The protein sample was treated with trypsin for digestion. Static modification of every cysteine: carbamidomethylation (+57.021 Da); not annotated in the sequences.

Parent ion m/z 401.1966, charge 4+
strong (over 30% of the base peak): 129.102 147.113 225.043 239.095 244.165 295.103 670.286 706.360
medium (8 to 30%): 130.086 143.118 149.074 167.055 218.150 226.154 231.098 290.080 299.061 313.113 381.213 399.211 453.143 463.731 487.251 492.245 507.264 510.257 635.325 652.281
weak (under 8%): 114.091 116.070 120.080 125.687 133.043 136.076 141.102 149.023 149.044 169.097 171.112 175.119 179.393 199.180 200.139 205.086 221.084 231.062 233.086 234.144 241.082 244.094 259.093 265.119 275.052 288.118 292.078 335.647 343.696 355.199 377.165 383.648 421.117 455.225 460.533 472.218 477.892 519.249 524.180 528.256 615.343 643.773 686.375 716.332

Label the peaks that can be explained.
129.10 (y1-H2O), 130.09 (y1-NH3), 141.10 (b3-H2O^2), 143.12 (a2), 147.11 (y1), 171.11 (b2), 226.15 (y2-H2O), 244.17 (y2), 343.70 (y6^2), 355.20 (y3-H2O), 399.21 (y7-H2O^2), 463.73 (y8-H2O^2), 477.89 (y12^3), 487.25 (y4), 528.26 (y9-H2O^2), 615.34 (y5), 643.77 (y11-NH3^2), 652.28 (y11^2), 686.38 (y6), 716.33 (y12^2)

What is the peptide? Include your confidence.
1. AVKDDEEEAKNEPK	secure

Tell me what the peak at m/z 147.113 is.
Identity of m/z 147.113: y1 - the last residue (K), charge 1+.

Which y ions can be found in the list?
y1, y2, y4, y5, y6, y11 and y12.

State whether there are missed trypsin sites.
The missed-cleavage count is 2, with no cut after K3 and K10.